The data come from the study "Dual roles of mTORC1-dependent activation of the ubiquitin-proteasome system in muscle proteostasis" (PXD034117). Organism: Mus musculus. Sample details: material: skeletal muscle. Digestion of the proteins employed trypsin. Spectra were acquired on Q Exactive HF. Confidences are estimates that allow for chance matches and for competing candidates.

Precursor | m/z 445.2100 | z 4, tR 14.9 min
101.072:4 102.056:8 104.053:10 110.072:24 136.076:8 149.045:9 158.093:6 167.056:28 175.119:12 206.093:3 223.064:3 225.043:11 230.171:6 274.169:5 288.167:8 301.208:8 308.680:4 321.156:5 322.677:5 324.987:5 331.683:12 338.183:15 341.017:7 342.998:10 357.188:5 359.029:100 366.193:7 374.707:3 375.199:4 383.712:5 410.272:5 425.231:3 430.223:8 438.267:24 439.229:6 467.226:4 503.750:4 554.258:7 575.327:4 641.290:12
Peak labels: [(175.119, "y1 +R"), (338.183, "y2 +Y"), (467.226, "y3 +E"), (554.258, "y4 +S"), (641.290, "y5 +S"), (301.208, "b1 +(tmt)-A"), (438.267, "b2 +H"), (575.327, "b3 +H"), (288.167, "b3 2+"), (331.683, "b4 2+ +S"), (375.199, "b5 2+ +S"), (439.229, "b6 2+ +Q"), (503.750, "b7 2+ +E"), (158.093, "y1-NH3"), (321.156, "y2-NH3"), (322.677, "b4-H2O 2+"), (366.193, "b5-H2O 2+"), (430.223, "b6-H2O 2+"), (410.272, "a2"), (101.072, "imm Q"), (102.056, "imm E"), (104.053, "imm M"), (110.072, "imm H"), (136.076, "imm Y"), (230.171, "whole tag")]
Matches:
1) (tmt)-AHHSSQEMSSEYR (secure, 99%)
Chemical formula: C70[13C]4H113N22[15N]O26S
Share of listed intensity explained: 52%
Backbone bonds with an ion: 12 of 12
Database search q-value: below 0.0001